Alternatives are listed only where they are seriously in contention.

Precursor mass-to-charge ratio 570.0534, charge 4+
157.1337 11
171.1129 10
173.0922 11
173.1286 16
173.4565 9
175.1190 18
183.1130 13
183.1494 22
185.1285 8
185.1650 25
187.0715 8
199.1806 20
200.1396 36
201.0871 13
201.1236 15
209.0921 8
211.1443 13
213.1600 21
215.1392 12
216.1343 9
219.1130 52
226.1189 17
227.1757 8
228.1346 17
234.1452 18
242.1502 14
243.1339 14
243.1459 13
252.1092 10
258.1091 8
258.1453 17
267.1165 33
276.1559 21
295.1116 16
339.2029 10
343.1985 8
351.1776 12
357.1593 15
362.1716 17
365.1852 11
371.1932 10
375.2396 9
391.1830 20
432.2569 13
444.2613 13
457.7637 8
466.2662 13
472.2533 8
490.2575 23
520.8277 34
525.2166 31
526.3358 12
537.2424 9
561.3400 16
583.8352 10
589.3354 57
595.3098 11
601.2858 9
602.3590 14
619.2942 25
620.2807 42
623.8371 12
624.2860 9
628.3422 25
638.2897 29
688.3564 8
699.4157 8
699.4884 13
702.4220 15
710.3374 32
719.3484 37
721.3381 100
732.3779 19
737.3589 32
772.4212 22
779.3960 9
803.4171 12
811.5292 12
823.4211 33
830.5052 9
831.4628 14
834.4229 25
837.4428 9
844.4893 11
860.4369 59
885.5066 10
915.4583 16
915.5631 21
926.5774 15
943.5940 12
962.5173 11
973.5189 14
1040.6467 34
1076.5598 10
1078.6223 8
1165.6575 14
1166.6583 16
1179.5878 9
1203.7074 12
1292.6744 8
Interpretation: KVFDVIEAEGLNKLPVC(+57.02)MSK, firm
PTMs: carbamidomethylation on C17; Molecular formula: C101H169N25O30S2; Bond coverage: 14 of 19; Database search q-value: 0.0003; From protein: Formate--tetrahydrofolate ligase (fhs, Q8RHF4); Location: 457-476; Precursor neutral mass: 2276.184 Da; Order not fixed by the main ion series: K1-F3, D4-V5, G10-L11, S19-K20
Assignments:
y2 234.1452
y3 365.1852
y4 525.2166
y5 624.2860
y6 721.3381
y7 834.4229
y8 962.5173
y9 1076.5598
y11++ 623.8371
y12++ 688.3564
b3 375.2396
b5 589.3354
b6 702.4220
b7 831.4628
y2-H2O 216.1343
y14-H2O++ 779.3960
b2-NH3 211.1443
b4-H2O 472.2533
b6-NH3++ 343.1985
a5 561.3400
internal-AEG 258.1091
internal-PVC(+57.02) 357.1593
internal-VFD 362.1716
internal-AEGL 371.1932
Another precursor seems to contribute: NLEALSYSEGILLKR, 3+, precursor 569.32. Ions: y1 175.1190, b2 228.1346, y6 699.4884, y8 915.5631, y9 1078.6223, y10 1165.6575

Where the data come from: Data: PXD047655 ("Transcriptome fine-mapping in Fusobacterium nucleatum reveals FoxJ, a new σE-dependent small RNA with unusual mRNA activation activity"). organism=Fusobacterium nucleatum subsp. nucleatum ATCC 23726. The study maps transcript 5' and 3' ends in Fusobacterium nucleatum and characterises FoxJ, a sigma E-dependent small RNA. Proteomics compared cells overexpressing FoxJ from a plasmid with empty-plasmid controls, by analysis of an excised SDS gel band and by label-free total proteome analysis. Conditions of this sample: strain: ATCC 23726; material: cells; genome: NZ_CP028109.1. Proteins were subjected to digestion with trypsin. MS2 spectra: HCD, acquired on Orbitrap Fusion.